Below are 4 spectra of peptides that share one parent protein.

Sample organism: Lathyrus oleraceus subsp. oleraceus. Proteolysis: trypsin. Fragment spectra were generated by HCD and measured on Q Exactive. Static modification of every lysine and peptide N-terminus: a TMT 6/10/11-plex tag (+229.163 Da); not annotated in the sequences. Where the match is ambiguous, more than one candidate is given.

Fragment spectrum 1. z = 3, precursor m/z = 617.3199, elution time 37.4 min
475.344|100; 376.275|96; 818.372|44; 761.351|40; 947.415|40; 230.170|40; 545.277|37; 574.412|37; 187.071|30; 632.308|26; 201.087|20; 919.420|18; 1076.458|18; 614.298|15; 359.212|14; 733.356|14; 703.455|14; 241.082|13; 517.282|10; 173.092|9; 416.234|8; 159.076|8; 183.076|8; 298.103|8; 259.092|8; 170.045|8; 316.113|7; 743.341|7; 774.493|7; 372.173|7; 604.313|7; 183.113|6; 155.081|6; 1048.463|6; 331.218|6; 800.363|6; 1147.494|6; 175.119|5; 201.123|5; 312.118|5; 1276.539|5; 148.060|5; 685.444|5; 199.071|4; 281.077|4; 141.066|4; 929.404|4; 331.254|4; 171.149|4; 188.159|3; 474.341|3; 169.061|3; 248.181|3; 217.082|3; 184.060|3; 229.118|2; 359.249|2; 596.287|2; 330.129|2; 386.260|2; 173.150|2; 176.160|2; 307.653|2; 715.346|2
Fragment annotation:
mz,ion
159.076,internal EG-CO
169.061,internal EG-H2O
173.092,internal EA-CO
183.076,internal EA-H2O
187.071,internal EG
199.071,internal SE-H2O
201.087,internal EA
201.123,internal EV-CO
217.082,internal SE
229.118,internal EV
230.170,tag ion
241.082,internal EE-H2O
259.092,internal EE
298.103,internal EGE-H2O
312.118,internal EEA-H2O
316.113,internal EGE
330.129,internal EEA
331.218,a1
359.212,b1
359.249,y1-NH3
376.275,y1
475.344,y2
574.412,y3
604.313,a4
614.298,b4-H2O
632.308,b4
685.444,y4-H2O
703.455,y4
733.356,a5
743.341,b5-H2O
761.351,b5
774.493,y5
800.363,b6-H2O
818.372,b6
919.420,a7
929.404,b7-H2O
947.415,b7
1048.463,a8
1076.458,b8
1147.494,b9
1276.539,b10
Candidate sequences:
#1 ESEGEGEEAEVVK (0.99)

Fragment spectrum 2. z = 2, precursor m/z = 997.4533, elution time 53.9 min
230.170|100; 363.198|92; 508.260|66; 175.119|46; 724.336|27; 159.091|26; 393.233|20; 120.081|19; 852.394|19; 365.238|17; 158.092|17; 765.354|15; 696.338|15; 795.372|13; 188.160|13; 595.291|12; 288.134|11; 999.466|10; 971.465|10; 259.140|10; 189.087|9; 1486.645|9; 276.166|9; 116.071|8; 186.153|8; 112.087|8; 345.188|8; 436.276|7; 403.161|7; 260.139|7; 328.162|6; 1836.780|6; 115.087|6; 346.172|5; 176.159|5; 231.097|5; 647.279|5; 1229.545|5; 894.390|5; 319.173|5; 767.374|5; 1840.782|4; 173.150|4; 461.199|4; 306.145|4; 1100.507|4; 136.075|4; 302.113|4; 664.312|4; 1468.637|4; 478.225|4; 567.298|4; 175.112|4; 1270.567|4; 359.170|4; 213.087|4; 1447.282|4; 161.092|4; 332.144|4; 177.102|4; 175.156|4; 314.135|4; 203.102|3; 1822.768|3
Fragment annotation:
mz,ion
112.087,imm(R-NH3)
120.081,imm(F)
136.075,imm(Y)
158.092,y1-NH3
159.091,imm(W)
161.092,internal ST-CO
175.119,y1
189.087,internal ST
203.102,internal TE-CO
213.087,internal TE-H2O
230.170,tag ion
231.097,internal TE
259.140,y2-NH3
260.139,internal TW-CO
276.166,y2
288.134,internal TW
302.113,internal WD
306.145,internal GFT
314.135,internal TET-H2O
332.144,internal TET
345.188,y3-H2O
346.172,y3-NH3
363.198,y3
365.238,a1
393.233,b1
403.161,internal TWD
461.199,y4-NH3
478.225,y4
508.260,b2
567.298,a3
595.291,b3
647.279,y5-NH3
696.338,a4
724.336,b4
765.354,y6
767.374,a5
795.372,b5
852.394,b6
894.390,y7
971.465,a7
999.466,b7
1100.507,b8
1229.545,b9
1270.567,y11
1468.637,y13-H2O
1486.645,y13
Candidate sequences:
#1 YDSEAGFTETWDSTR (0.99)

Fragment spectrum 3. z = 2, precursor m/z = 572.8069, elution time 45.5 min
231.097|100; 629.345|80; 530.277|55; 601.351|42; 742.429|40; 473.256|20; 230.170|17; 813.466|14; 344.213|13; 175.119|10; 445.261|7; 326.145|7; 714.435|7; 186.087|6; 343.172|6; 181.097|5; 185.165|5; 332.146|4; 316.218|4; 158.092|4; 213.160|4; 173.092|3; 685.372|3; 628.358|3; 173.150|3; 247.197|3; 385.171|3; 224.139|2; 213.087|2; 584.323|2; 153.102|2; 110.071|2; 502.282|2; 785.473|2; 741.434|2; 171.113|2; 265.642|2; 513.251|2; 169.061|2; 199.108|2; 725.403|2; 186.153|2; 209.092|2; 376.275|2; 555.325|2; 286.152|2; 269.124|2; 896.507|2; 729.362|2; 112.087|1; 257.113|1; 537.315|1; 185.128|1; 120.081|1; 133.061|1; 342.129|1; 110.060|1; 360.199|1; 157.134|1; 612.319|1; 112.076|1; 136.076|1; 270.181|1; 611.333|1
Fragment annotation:
mz,ion
157.134,internal LA-CO
171.113,internal TP-CO
173.092,internal AT
181.097,internal TP-H2O
185.128,internal LA
185.165,internal VL-CO
199.108,internal TP
213.087,y2-H2O
213.160,internal VL
230.170,tag ion
231.097,y2
270.181,internal GVL
316.218,a1
332.146,y3
344.213,b1
385.171,y4-H2O
445.261,a2
473.256,b2
502.282,a3
513.251,b3-NH3
530.277,b3
601.351,a4
611.333,b4-H2O
612.319,b4-NH3
629.345,b4
714.435,a5
725.403,b5-NH3
742.429,b5
785.473,a6
813.466,b6
896.507,b7-H2O
Candidate sequences:
#1 NEGVLATPD (0.99)

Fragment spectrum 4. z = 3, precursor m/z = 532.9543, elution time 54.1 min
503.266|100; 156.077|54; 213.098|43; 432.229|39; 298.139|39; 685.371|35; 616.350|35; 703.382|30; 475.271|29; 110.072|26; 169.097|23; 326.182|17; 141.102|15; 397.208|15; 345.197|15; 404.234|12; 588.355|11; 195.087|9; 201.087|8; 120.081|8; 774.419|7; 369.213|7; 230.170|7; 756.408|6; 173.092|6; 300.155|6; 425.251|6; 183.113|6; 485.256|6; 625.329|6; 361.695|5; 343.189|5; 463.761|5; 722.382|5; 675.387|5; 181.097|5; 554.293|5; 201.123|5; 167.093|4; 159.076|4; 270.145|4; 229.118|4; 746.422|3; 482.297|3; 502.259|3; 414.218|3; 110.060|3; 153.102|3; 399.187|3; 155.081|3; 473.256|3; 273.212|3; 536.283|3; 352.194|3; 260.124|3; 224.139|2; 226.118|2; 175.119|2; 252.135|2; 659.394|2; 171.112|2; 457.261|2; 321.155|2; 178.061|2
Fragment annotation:
mz,ion
110.072,imm(H)
141.102,internal PA-CO
155.081,internal AT-H2O
156.077,y1
159.076,internal SA
169.097,internal PA
171.112,internal LG
173.092,internal AT
183.113,internal IS-H2O
195.087,y2-H2O
201.087,internal AE
201.123,internal IS
213.098,y2
229.118,internal EV
230.170,tag ion
252.135,internal ATP-H2O
260.124,internal SAT
270.145,internal ATP
298.139,internal PAE
300.155,internal AEV
326.182,y3
345.197,b1
361.695,y7++
397.208,internal PAEV
399.187,internal TPAE
404.234,a2
414.218,b2-H2O
425.251,y4
432.229,b2
475.271,a3
485.256,b3-H2O
503.266,b3
536.283,y5-H2O
554.293,y5
588.355,a4
616.350,b4
625.329,y6
675.387,a5
685.371,b5-H2O
703.382,b5
722.382,y7
746.422,a6
756.408,b6-H2O
774.419,b6
Candidate sequences:
#1 DSAISATPAEVLGH (0.99)

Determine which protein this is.
Cupin type-1 domain-containing protein (KIW84_032049, A0A9D4XTC5, Pisum sativum).

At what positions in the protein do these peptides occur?
YDSEAGFTETWDSTR (51-65), ESEGEGEEAEVVK (314-326), DSAISATPAEVLGH (517-530), NEGVLATPD (547-555).

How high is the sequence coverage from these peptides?
covered=51; length=566 residues; coverage=9%